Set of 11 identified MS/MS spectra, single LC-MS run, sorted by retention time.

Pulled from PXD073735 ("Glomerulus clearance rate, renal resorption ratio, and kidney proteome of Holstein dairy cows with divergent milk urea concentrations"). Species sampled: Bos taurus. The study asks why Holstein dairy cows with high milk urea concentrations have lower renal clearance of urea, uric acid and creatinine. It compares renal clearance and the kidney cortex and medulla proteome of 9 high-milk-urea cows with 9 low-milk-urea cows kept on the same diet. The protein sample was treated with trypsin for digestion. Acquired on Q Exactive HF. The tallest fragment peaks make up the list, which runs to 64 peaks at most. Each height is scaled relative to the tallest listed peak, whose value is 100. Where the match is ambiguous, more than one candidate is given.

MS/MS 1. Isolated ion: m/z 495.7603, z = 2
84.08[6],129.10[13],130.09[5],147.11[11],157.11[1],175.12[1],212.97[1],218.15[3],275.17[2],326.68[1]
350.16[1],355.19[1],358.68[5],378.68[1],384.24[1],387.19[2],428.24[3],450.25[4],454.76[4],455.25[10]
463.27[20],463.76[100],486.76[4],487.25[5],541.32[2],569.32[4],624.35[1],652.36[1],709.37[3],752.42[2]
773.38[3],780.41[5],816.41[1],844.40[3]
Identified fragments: 147.11 y1+ | 218.15 y2+ | 275.17 y3+ | 384.24 b3+ | 569.32 b5+ | 358.68 b6++ | 773.38 b7+ | 387.19 b7++ | 844.40 b8+ | 129.10 y1-H2O+ | 130.09 y1-NH3+ | 350.16 b6-NH3++ | 709.37 b7-CH4SO+ | 378.68 b7-NH3++ | 780.41 b8-CH4SO+ | 541.32 a5+ | 816.41 a8+ | 463.76 prec-CH4SO++ | 486.76 prec-H2O++ | 487.25 prec-NH3++ | 84.08 Imm-K-NH3
Hits:
- RVQANM(ox)GAK | 99%
Modifications: oxidation on M6 | Precursor mass error: -1.6 ppm | Backbone bonds with an ion: 5 of 8

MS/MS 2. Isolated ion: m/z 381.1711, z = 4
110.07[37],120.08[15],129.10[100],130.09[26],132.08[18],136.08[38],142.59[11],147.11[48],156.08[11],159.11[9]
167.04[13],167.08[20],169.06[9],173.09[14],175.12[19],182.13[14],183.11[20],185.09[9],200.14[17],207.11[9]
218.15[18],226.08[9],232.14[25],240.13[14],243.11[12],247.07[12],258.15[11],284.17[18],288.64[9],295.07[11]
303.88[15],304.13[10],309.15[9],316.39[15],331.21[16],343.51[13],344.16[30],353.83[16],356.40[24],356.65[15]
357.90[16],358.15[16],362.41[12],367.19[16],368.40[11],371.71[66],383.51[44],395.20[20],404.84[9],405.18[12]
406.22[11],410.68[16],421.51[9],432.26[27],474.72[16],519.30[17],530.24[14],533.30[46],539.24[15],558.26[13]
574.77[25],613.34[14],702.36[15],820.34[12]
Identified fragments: 147.11 y1+ | 284.17 y2+ | 142.59 y2++ | 207.11 y3++ | 288.64 y4++ | 820.34 y6+ | 410.68 y6++ | 474.72 y7++ | 539.24 y8++ | 574.77 y9++ | 383.51 y9+++ | 243.11 b2+ | 129.10 y1-H2O+ | 130.09 y1-NH3+ | 395.20 y3-H2O+ | 344.16 y5-H2O++ | 530.24 y8-H2O++ | 226.08 b2-NH3+ | 110.07 Imm-H | 136.08 Imm-Y
Hits:
- NQMAEKDEYEHK | 99%
Modifications: none | Precursor mass error: -0.8 ppm | Backbone bonds with an ion: 9 of 11

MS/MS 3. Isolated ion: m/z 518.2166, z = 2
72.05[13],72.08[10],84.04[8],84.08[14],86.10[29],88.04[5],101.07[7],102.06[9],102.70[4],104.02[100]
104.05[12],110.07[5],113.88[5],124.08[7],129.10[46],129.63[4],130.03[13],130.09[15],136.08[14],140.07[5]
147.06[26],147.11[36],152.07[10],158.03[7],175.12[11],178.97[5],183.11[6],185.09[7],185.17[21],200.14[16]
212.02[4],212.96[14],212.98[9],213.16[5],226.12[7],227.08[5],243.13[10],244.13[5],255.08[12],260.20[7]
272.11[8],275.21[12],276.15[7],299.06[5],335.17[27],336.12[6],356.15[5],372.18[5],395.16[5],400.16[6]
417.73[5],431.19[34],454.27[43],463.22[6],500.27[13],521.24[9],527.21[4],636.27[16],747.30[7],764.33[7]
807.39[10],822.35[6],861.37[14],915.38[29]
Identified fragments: 147.11 y1+ | 335.17 y3+ | 521.24 y5+ | 636.27 y6+ | 764.33 y7+ | 861.37 y8+ | 431.19 y8++ | 272.11 b2+ | 400.16 b3+ | 129.10 y1-H2O+ | 130.09 y1-NH3+ | 747.30 y7-NH3+ | 147.06 a1+ | 84.04 Imm-Q-NH3 | 84.08 Imm-K-NH3 | 88.04 Imm-D | 101.07 Imm-Q | 104.05 Imm-M
Hits:
- C(pam)PQDADGMK | 99%
Modifications: propionamide on C1 | Precursor mass error: +2.4 ppm | Backbone bonds with an ion: 6 of 8

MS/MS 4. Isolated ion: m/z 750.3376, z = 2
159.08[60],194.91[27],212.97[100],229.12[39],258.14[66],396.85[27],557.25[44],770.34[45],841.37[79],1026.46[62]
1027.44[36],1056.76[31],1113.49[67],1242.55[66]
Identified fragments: 770.34 y6+ | 841.37 y7+ | 1026.46 y9+ | 1113.49 y10+ | 557.25 y10++ | 159.08 b2+ | 258.14 b3+ | 229.12 internal VE
Hits:
- SAVESGQADDEHVR | 90%
Modifications: none | Precursor mass error: -2.8 ppm | Backbone bonds with an ion: 6 of 13

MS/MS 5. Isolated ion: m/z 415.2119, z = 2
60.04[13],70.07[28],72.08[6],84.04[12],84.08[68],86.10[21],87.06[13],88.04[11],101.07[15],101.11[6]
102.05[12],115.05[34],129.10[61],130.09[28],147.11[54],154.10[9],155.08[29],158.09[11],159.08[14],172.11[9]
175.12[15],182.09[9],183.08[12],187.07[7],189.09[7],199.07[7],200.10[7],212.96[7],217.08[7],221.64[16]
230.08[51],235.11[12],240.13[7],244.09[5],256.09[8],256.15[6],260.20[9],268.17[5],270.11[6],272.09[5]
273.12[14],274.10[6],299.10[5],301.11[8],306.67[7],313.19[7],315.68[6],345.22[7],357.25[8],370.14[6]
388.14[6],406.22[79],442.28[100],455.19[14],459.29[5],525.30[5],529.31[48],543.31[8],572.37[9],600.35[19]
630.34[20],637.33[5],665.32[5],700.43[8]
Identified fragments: 175.12 y1+ | 345.22 y3+ | 442.28 y4+ | 221.64 y4++ | 529.31 y5+ | 600.35 y6+ | 115.05 b2+ | 230.08 b3+ | 301.11 b4+ | 388.14 b5+ | 158.09 y1-NH3+ | 256.15 y5-H2O++ | 370.14 b5-H2O+ | 87.06 a2+ | 273.12 a4+ | 244.09 internal GDA | 256.09 internal DAS-H2O | 268.17 internal PGL | 274.10 internal DAS | 60.04 Imm-S | 70.07 Imm-P | 86.10 Imm-L/I | 88.04 Imm-D
Hits:
- GGDASPGLR | 99%
Modifications: none | Precursor mass error: +0.3 ppm | Backbone bonds with an ion: 6 of 8

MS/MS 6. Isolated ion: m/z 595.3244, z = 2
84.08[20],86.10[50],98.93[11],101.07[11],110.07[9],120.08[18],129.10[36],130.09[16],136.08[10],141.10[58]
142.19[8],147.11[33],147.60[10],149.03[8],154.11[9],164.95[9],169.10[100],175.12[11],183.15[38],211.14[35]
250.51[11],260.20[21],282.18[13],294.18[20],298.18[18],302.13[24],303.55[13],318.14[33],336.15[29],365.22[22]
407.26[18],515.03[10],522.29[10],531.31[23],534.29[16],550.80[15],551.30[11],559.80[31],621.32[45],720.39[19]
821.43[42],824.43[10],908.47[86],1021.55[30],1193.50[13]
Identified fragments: 147.11 y1+ | 534.29 y5+ | 621.32 y6+ | 720.39 y7+ | 821.43 y8+ | 908.47 y9+ | 1021.55 y10+ | 559.80 y11++ | 169.10 b2+ | 282.18 b3+ | 129.10 y1-H2O+ | 130.09 y1-NH3+ | 550.80 y11-H2O++ | 551.30 y11-NH3++ | 141.10 a2+ | 183.15 internal PL-CO | 211.14 internal PL | 298.18 internal PLS | 84.08 Imm-K-NH3 | 86.10 Imm-L/I
Hits:
- APLSTVSANTTK | 99%
Modifications: none | Precursor mass error: -0.6 ppm | Backbone bonds with an ion: 8 of 11

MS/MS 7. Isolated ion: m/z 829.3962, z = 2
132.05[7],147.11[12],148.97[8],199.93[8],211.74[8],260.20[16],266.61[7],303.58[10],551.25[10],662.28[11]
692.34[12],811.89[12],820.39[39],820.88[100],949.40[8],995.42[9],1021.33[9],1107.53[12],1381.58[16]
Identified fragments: 147.11 y1+ | 260.20 y2+ | 692.34 y6+ | 1107.53 y9+ | 551.25 b5+ | 662.28 b6-NH3+ | 820.39 prec-H2O++ | 820.88 prec-NH3++
Hits:
- QGVEHQC(pam)LSSEELK | 90%
Modifications: propionamide on C7 | Precursor mass error: +0.1 ppm | Backbone bonds with an ion: 4 of 13

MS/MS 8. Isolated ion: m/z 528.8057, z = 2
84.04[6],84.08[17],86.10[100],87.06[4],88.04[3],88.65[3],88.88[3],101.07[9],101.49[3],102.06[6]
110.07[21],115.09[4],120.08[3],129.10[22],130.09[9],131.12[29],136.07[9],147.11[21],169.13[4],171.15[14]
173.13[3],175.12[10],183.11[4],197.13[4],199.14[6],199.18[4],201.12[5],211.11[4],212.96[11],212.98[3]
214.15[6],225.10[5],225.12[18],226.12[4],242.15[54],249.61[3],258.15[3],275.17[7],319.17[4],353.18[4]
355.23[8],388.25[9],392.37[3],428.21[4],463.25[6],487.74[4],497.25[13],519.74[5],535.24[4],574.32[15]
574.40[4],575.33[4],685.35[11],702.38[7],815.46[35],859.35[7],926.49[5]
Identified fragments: 147.11 y1+ | 275.17 y2+ | 388.25 y3+ | 574.32 y5+ | 702.38 y6+ | 815.46 y7+ | 242.15 b2+ | 355.23 b3+ | 129.10 y1-H2O+ | 130.09 y1-NH3+ | 258.15 y2-NH3+ | 685.35 y6-NH3+ | 926.49 y8-NH3+ | 463.25 y8-H2O++ | 225.12 b2-NH3+ | 214.15 a2+ | 428.21 internal LQGE | 84.04 Imm-E-H2O | 84.08 Imm-K-NH3 | 86.10 Imm-L/I | 101.07 Imm-Q | 102.06 Imm-E
Hits:
- LQLQGELQK | 99%
Modifications: none | Precursor mass error: -0.6 ppm | Backbone bonds with an ion: 6 of 8

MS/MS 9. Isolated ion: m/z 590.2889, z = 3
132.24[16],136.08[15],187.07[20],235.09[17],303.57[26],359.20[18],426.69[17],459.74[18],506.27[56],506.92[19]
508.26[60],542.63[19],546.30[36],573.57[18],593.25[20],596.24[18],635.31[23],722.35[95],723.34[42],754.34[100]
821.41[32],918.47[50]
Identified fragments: 359.20 y3+ | 506.27 y4+ | 635.31 y5+ | 722.35 y6+ | 821.41 y7+ | 918.47 y8+ | 459.74 y8++ | 508.26 y9++ | 754.34 b9+
Hits:
- APSAGPASDPPVSEFSPR | 90%
Modifications: none | Precursor mass error: +1.2 ppm | Backbone bonds with an ion: 7 of 17

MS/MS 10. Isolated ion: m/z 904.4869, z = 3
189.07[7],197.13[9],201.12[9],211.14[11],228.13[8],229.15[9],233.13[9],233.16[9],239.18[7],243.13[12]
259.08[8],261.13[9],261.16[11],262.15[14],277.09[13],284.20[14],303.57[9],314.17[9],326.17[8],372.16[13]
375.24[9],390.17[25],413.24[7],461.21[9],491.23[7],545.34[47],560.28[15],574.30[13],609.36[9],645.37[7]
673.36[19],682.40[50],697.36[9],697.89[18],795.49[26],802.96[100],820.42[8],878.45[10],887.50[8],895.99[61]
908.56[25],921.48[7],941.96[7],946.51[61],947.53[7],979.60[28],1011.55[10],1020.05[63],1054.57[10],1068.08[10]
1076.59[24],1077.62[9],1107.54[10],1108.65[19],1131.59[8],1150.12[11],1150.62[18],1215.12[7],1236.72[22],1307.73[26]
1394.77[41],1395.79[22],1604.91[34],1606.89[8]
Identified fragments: 262.15 y2+ | 375.24 y3+ | 545.34 y5+ | 682.40 y6+ | 795.49 y7+ | 908.56 y8+ | 979.60 y9+ | 1108.65 y10+ | 1236.72 y11+ | 1307.73 y12+ | 1394.77 y13+ | 697.89 y13++ | 1604.91 y15+ | 802.96 y15++ | 895.99 y17++ | 946.51 y18++ | 1020.05 y19++ | 1076.59 y20++ | 1150.12 y21++ | 284.20 b3+ | 413.24 b4+ | 560.28 b5+ | 673.36 b6+ | 820.42 b7+ | 921.48 b8+ | 1107.54 b10+ | 645.37 y12-H2O++ | 887.50 y17-NH3++ | 1011.55 y19-NH3++ | 1068.08 y20-NH3++ | 609.36 b6-CH4SO+ | 201.12 internal IS | 211.14 internal PI | 233.13 internal M(ox)L-CO | 233.16 internal LF-CO | 243.13 internal LE | 259.08 internal EM(ox)-H2O | 261.13 internal M(ox)L | 261.16 internal LF | 277.09 internal EM(ox) | 314.17 internal ALE | 372.16 internal LEM(ox)-H2O | 390.17 internal LEM(ox) | 1150.62 y21++ M+1
Hits:
- VALEM(ox)LFTGEPISAQEALLHGLLSR | 99%
Modifications: oxidation on M5 | Precursor mass error: +0.9 ppm | Backbone bonds with an ion: 18 of 24

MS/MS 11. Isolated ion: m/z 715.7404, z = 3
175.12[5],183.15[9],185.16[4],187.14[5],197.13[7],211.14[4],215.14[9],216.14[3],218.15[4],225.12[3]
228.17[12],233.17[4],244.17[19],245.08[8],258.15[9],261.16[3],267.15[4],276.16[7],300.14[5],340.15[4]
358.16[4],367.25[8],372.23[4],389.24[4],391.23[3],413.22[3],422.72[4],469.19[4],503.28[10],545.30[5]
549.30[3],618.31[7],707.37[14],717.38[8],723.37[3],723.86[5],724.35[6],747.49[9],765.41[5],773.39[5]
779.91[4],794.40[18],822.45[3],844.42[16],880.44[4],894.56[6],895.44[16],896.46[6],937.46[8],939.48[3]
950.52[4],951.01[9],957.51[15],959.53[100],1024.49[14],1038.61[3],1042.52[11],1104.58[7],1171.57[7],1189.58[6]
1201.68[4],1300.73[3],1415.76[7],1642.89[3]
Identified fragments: 276.16 y2+ | 389.24 y3+ | 503.28 y4+ | 618.31 y5+ | 717.38 y6+ | 880.44 y7+ | 937.46 y8+ | 1024.49 y9+ | 1171.57 y10+ | 959.53 y17++ | 228.17 b2+ | 258.15 y2-H2O+ | 950.52 y17-H2O++ | 951.01 y17-NH3++ | 211.14 b2-NH3+ | 367.25 internal PIR
Hits:
- VKPIRPIGIFSGYVDNLEK | 99%
Modifications: none | Precursor mass error: -0.0 ppm | Backbone bonds with an ion: 10 of 18